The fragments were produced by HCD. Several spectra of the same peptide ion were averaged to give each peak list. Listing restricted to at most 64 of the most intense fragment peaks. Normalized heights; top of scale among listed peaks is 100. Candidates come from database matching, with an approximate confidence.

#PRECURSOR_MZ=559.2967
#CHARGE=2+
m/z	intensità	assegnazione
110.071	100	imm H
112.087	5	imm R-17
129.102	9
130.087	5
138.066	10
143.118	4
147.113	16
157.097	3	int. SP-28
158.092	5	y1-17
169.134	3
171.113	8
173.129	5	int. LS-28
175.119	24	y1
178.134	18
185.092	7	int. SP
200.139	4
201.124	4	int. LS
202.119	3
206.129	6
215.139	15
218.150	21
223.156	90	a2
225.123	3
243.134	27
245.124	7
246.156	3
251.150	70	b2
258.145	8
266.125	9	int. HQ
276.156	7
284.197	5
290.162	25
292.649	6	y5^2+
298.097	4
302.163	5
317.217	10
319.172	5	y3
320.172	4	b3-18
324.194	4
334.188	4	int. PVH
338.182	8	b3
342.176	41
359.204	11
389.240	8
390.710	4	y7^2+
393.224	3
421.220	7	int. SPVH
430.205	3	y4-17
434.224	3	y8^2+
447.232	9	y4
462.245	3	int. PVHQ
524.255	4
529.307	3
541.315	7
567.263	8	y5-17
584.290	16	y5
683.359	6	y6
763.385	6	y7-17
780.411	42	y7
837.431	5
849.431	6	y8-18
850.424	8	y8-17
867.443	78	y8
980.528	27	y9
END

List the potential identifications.
1) HLSPVHQSGR: 0.99

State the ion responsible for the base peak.
The ion imm H accounts for m/z 110.071: the immonium ion of histidine.

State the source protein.
Xylose isomerase (xylA, P00944), residues 416 to 425.

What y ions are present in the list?
y1, y3, y4, y5, y6, y7, y8 and y9.